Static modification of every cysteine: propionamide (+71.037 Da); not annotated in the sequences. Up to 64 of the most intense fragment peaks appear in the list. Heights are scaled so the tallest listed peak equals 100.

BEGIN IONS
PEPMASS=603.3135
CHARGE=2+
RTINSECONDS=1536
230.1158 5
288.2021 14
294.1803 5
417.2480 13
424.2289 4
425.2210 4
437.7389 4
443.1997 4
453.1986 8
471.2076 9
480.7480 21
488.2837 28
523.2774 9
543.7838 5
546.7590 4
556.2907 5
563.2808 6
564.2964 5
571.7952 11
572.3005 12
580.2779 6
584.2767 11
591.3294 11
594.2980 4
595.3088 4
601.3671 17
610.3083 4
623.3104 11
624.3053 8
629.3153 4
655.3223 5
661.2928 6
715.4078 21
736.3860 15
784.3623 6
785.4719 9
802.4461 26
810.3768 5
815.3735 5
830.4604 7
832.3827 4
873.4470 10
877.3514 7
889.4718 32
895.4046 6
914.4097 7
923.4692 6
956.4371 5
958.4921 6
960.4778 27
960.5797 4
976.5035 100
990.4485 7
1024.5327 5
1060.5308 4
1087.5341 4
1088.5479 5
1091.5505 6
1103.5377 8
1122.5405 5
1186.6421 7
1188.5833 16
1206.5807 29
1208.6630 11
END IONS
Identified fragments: 288.2021: y2 +LR; 417.2480: y3 +E; 488.2837: y4 +A; 601.3671: y5 +L; 715.4078: y6 +N; 802.4461: y7 +S; 889.4718: y8 +S; 976.5035: y9 +S; 230.1158: b2 +TQ; 958.4921: y9-H2O; 1087.5341: y10-NH3; 543.7838: y10-H2O++; 594.2980: parent-H2O++
Candidate peptides: {"TQSSSNLAELR": 0.99}
Elemental formula: C48H84N16O20 | Mass error: +6.4 ppm | Backbone bonds with an ion: 8 of 10 | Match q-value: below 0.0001 | Species: Homo sapiens | Order not fixed by the main ion series: T1-Q2, L10-R11

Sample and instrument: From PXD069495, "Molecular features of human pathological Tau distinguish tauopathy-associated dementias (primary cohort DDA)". The sample comes from Homo sapiens. The proteins had been digested by trypsin. Data acquired on timsTOF Pro.